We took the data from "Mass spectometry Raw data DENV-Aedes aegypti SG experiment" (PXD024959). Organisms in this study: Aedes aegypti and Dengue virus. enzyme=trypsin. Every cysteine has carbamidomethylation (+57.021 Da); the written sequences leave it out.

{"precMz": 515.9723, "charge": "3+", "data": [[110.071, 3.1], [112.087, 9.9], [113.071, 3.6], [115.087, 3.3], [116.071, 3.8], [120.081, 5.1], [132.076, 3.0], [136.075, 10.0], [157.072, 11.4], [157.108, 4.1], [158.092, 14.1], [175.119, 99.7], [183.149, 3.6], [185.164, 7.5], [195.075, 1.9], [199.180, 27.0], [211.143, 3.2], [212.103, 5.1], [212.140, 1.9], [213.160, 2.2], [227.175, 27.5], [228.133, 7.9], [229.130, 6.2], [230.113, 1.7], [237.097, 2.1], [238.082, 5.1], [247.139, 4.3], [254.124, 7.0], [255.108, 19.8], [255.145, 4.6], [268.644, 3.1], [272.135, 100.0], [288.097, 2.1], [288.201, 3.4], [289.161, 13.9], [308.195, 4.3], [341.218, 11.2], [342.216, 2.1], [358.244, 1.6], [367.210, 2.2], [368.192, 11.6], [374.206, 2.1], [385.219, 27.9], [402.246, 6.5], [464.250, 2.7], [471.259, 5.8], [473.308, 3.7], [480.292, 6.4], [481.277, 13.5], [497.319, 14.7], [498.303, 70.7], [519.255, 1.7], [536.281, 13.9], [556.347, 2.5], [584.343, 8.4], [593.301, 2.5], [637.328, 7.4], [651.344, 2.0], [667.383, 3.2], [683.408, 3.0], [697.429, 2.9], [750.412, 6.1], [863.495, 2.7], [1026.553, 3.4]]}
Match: VLPPLYIITPTYR [0.99]
Calculated mass: 1544.8967 Da | Precursor error: -1.0 ppm | Cleavages seen: 7 of 12 | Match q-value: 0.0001
Matched peaks:
m/z 175.119: y1
m/z 536.281: y4
m/z 268.644: y4²⁺
m/z 637.328: y5
m/z 750.412: y6
m/z 863.495: y7
m/z 1026.553: y8
m/z 667.383: y11²⁺
m/z 213.160: b2
m/z 683.408: b6
m/z 157.108: y1-H2O
m/z 158.092: y1-NH3
m/z 519.255: y4-NH3
m/z 185.164: a2
m/z 308.195: internal-LPP
m/z 374.206: internal-PLY
m/z 471.259: internal-PPLY
m/z 584.343: internal-PPLYI
m/z 697.429: internal-PPLYII
m/z 112.087: R-NH3 immonium
m/z 136.075: Y immonium